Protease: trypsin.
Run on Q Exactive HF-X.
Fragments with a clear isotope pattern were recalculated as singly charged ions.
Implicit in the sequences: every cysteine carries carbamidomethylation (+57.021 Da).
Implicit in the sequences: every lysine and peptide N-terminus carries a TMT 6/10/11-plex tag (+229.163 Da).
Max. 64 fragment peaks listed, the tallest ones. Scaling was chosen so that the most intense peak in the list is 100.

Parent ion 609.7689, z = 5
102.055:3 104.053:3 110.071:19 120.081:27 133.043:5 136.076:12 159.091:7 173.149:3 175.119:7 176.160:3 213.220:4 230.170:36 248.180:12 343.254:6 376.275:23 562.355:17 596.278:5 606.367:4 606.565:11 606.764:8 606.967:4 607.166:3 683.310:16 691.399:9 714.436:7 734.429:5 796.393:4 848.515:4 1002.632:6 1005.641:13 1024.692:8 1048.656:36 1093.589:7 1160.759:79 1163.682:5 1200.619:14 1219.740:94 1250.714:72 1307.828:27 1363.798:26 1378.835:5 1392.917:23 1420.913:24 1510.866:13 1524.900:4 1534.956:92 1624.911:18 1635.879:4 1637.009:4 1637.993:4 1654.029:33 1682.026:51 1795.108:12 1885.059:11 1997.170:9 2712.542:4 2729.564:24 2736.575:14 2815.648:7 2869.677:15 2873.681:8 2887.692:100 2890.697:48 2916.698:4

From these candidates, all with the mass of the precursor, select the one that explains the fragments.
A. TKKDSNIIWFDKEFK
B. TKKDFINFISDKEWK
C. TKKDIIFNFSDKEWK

TKKDFINFISDKEWK (B). The counts of b and y ions that match are 3 for A, 17 for B and 10 for C.

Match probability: 0.99
Identified fragments:
102.055	immonium E
120.081	immonium F
159.091	immonium W
230.170	intact tag
376.275	y1+
562.355	y2+
606.367	parent-NH3^5
606.565	parent-NH3^5 M+1
606.764	parent-NH3^5 M+2
606.967	parent-NH3^5 M+3
691.399	y3+
1048.656	y4+
1160.759	b4+
1163.682	y5+
1250.714	y6+
1307.828	b5+
1363.798	y7+
1392.917	a6+
1420.913	b6+
1510.866	y8+
1534.956	b7+
1624.911	y9+
1654.029	a8+
1682.026	b8+
1795.108	b9+
1885.059	y11+
1997.170	b11+